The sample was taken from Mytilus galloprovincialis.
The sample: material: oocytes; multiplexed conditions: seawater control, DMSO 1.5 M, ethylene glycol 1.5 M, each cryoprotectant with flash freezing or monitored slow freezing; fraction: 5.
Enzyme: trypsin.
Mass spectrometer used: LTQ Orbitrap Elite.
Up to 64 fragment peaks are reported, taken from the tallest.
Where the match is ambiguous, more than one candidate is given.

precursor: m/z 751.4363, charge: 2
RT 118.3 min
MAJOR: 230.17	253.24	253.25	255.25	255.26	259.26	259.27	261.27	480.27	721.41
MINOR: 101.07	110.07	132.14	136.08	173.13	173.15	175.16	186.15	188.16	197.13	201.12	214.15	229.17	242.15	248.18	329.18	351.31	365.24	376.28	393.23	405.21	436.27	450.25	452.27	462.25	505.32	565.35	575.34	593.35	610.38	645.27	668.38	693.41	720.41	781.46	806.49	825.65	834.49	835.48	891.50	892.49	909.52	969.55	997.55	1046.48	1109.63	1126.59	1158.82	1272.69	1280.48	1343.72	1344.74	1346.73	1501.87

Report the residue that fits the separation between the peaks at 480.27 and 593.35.
Gap 113.08: leucine or isoleucine (L/I), residue mass 113.08.

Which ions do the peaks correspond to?
230.17 [tag ion]; 480.27 [b2]; 721.41 [b4]; 393.23 [b1]; 593.35 [b3]; 376.28 [y1]; 365.24 [a1]; 668.38 [y3]; 505.32 [y2]; 781.46 [y4]; 565.35 [a3]; 452.27 [a2]; 834.49 [b5]; 693.41 [a4]; 136.08 [Imm-Y]; 329.18 [int(SIQ)]; 806.49 [a5]; 909.52 [y5]; 1501.87 [parent]; 462.25 [b2-H2O]; 1109.63 [y7]; 997.55 [b6]; 892.49 [y5-NH3]; 575.34 [b3-H2O]; 101.07 [Imm-Q]; 891.50 [y5-H2O]; 1126.59 [b7]; 405.21 [int(QLY)]

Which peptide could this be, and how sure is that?
(+229.16)-YSIQLYEK(+229.16) 99%

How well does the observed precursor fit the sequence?
The error is -0.9 ppm relative to the theoretical m/z of 751.4370.